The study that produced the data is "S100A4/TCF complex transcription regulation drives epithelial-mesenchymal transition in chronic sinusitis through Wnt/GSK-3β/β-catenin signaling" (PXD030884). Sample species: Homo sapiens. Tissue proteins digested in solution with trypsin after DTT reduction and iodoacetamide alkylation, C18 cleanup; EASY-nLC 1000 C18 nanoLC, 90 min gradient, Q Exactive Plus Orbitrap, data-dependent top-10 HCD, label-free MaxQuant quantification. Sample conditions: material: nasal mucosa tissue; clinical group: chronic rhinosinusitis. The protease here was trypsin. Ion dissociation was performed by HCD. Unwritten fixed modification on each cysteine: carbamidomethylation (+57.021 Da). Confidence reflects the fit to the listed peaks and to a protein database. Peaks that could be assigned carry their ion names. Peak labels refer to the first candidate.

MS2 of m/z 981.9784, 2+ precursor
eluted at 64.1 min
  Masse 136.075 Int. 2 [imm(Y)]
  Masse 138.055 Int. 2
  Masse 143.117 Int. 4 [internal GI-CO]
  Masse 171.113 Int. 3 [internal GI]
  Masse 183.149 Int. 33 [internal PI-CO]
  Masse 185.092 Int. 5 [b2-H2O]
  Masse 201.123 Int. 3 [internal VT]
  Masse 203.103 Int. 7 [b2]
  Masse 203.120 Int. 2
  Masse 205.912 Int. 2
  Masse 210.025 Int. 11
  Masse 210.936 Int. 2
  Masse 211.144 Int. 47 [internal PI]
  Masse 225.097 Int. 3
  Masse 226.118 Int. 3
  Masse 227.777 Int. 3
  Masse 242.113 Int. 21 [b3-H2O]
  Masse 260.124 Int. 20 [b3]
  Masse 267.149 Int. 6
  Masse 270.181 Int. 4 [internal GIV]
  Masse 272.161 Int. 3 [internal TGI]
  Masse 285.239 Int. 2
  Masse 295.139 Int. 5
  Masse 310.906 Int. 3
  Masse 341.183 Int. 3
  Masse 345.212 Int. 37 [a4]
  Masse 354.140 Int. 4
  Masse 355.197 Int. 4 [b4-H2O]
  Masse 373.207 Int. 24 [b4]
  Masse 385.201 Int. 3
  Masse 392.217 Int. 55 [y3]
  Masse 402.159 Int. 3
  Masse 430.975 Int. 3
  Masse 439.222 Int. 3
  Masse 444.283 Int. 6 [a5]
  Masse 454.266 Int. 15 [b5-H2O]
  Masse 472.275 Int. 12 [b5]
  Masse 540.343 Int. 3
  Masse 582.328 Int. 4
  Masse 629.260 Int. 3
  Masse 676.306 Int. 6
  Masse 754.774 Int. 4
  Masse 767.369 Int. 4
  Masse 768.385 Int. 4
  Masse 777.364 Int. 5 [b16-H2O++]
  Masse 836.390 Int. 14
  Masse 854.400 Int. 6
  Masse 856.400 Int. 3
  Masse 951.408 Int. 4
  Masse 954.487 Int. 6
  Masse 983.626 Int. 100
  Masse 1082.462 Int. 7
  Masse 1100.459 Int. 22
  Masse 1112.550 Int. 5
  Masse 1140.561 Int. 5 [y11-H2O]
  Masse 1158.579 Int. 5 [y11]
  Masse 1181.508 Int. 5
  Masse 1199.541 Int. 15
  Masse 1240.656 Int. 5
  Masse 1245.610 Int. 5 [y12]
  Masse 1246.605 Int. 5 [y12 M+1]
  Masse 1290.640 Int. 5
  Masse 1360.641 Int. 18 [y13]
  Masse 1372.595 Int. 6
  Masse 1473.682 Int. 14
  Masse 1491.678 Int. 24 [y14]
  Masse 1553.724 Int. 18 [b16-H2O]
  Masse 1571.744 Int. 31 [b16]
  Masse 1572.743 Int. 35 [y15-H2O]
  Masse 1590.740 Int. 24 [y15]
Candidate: TTGIVMDSGDGVTHTVPIY 0.90
Mods: none
Molecular formula: C85H135N21O30S
Monoisotopic mass: 1961.9404 Da
Share of listed intensity explained: 61%
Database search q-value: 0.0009
Precursor neutral mass: 1961.942 Da
Peptide ends: one end was not made by the enzyme